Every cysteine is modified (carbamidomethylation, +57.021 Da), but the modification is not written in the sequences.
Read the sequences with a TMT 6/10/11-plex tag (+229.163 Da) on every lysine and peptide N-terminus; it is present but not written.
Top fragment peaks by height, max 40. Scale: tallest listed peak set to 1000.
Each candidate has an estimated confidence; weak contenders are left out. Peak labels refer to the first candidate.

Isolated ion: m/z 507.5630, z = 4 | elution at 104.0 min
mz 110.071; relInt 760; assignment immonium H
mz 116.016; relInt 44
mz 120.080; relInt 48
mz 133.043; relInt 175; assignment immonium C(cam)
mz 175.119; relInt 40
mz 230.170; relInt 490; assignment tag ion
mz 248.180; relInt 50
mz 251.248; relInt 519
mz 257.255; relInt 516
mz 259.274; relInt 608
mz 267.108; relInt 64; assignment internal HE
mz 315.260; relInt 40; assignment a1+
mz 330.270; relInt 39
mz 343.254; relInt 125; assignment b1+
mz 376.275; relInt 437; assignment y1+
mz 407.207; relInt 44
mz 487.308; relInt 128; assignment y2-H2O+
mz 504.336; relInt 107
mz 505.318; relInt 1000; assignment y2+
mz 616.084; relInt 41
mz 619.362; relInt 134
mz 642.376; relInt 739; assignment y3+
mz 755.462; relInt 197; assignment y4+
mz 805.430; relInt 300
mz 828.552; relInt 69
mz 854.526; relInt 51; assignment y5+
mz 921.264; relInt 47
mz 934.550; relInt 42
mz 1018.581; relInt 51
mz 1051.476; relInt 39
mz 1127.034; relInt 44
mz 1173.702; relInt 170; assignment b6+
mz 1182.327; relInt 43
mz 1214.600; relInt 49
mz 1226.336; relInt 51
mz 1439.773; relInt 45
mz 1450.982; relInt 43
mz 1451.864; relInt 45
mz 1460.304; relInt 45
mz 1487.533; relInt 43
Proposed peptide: LKAEICVLHEK - 0.99
PTMs: only the fixed ones
Formula: C83[13C]12H162N19[15N]3O23S
Calculated monoisotopic mass: 2026.2218 Da
Precursor mass error: +0.6 ppm
Explained intensity: 58%
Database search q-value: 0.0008
Source protein: Golgin subfamily B member 1 (MGAL_10B045670, A0A8B6HSS0)
Location: 653-663
Organism: Mytilus galloprovincialis
Neutral mass: 2026.223 Da

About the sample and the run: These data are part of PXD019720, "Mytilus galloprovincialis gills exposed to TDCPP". Sample from Mytilus galloprovincialis. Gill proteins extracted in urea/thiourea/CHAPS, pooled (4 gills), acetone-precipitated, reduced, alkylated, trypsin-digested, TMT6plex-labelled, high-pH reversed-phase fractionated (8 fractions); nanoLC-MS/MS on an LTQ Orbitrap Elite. Sample conditions: run type: fraction series; material: gills; mixed conditions: control, solvent control (acetone) and TDCPP 10 µg/L at 7 and 28 days; extract: high pH reversed-phase peptide fraction; fraction: fraction 6. Enzyme: trypsin. The instrument used was LTQ Orbitrap Elite.